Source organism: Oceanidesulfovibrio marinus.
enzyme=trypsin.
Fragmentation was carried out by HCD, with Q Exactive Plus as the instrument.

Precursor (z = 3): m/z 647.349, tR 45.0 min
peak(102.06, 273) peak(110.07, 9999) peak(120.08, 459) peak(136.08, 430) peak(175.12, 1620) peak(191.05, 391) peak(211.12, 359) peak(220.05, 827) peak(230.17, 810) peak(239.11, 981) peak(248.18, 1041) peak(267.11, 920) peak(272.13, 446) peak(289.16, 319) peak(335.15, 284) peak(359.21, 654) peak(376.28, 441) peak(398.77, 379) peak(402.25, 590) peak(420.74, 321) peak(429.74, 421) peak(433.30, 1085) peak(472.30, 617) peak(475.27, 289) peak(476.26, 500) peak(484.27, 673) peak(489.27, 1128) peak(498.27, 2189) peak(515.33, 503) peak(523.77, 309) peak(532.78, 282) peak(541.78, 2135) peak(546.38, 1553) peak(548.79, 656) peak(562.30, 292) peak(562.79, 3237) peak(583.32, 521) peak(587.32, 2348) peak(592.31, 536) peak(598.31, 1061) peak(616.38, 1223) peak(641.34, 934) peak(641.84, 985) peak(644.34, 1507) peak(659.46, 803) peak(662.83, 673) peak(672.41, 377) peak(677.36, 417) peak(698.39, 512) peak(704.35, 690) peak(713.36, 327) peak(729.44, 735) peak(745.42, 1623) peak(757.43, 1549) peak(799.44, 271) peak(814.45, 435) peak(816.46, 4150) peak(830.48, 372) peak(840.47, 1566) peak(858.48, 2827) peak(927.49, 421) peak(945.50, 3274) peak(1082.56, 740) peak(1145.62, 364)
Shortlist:
1. [+229.1629]-ELN[+0.9840]GLTHEAETLLNR, probability 0.99
PTMs: a TMT 6/10/11-plex tag on the N-terminus and deamidation on N3; Chemical formula: C80[13C]4H139N22[15N]O29; Monoisotopic mass: 1939.0214 Da; Explained intensity: 79%; Bond coverage: 14 of 14; Source protein: Chemotaxis protein CheA (E8L03_05850, A0ABX6ND03); Observed mass: 1939.025 Da; Residues whose order the peaks leave open: none
Peak labels: 175.12: y1, 289.16: y2, 402.25: y3, 515.33: y4, 616.38: y5, 745.42: y6, 816.46: y7, 945.50: y8, 1082.56: y9, 541.78: y9^2, 592.31: y10^2, 677.36: y12^2, 359.21: b1, 472.30: b2, 587.32: b3, 644.34: b4, 757.43: b5, 858.48: b6, 498.27: b7^2, 562.79: b8^2, 598.31: b9^2, 662.83: b10^2, 713.36: b11^2, 272.13: y2-17, 799.44: y7-17, 927.49: y8-18, 532.78: y9-18^2, 840.47: b6-18, 489.27: b7-18^2, 704.35: b11-18^2, 729.44: a5, 830.48: a6, 641.34: precursor-18^3, 211.12: int TH-28, 239.11: int TH, 267.11: int HE, 102.06: immonium E, 110.07: immonium H, 230.17: intact tag